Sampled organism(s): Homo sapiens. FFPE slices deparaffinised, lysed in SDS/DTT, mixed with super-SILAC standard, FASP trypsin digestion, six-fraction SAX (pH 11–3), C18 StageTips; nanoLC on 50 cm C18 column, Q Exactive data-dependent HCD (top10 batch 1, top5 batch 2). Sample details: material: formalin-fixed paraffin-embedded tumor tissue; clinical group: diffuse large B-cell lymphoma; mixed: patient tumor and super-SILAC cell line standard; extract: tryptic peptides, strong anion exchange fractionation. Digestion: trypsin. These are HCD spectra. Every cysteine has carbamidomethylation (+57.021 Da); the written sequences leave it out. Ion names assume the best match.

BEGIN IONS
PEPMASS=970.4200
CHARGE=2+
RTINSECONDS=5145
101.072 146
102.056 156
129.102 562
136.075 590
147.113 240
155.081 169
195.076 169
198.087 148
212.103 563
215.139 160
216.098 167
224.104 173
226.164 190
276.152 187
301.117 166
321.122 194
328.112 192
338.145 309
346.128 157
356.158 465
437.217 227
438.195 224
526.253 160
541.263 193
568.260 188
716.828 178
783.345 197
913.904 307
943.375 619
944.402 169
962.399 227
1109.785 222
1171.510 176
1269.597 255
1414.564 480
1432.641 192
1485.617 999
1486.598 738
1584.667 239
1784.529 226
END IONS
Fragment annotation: 101.072 (imm Q) | 102.056 (imm E) | 129.102 (y1-H2O) | 136.075 (imm Y) | 147.113 (y1) | 155.081 (int PG) | 195.076 (b2-NH3) | 198.087 (int SQ-H2O) | 212.103 (b2) | 216.098 (int SQ) | 276.152 (y2) | 338.145 (b4-H2O) | 356.158 (b4) | 437.217 (b5-H2O) | 438.195 (b5-NH3) | 526.253 (b6) | 568.260 (y4) | 783.345 (y6) | 943.375 (y7) | 1414.564 (y11) | 1485.617 (y12) | 1584.667 (y13)
Rank 1: NPGSVAEN[+0.9840]NLCSQYEEK [medium] or NPGSVAENN[+0.9840]LCSQYEEK [very low]
Protein match: Interferon-induced GTP-binding protein Mx1 (MX1, P20591)
Protein positions: 32-48
Precursor neutral mass: 1938.825 Da